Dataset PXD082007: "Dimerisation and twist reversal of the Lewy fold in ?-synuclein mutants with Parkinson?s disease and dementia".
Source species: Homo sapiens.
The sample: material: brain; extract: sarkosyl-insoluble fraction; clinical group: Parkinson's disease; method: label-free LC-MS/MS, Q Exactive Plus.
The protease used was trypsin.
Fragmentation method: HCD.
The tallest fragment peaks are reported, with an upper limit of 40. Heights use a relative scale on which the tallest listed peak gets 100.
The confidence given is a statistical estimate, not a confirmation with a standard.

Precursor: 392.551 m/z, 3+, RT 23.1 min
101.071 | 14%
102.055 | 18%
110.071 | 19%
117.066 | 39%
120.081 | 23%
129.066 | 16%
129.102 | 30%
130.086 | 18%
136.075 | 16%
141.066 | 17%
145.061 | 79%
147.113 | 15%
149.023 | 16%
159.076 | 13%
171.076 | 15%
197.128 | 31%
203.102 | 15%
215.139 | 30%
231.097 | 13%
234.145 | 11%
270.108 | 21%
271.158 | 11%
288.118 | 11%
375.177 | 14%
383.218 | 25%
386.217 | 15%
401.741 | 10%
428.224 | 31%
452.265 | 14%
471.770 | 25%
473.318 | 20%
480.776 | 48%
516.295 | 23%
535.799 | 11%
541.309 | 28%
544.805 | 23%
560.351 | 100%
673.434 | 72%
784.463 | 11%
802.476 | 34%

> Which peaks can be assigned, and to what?
y1 147.11 | y4 473.32 | y5 560.35 | y6 673.43 | y7 802.48 | y7^2+ 401.74 | y8^2+ 452.27 | y9^2+ 480.78 | y10^2+ 516.30 | y11^2+ 544.81 | b2 145.06 | y1-18 129.10 | y1-17 130.09 | y7-18 784.46 | y9-18^2+ 471.77 | y11-18^2+ 535.80 | a2 117.07 | GA-28 internal 101.07 | GA internal 129.07 | GT-18 internal 141.07 | GT internal 159.08 | TE-28 internal 203.10 | TE internal 231.10 | GTE-18 internal 270.11 | GTE internal 288.12 | immonium E 102.06

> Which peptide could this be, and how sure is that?
SGAGTELSVRAK
Confidence: very strong
Could also be: none close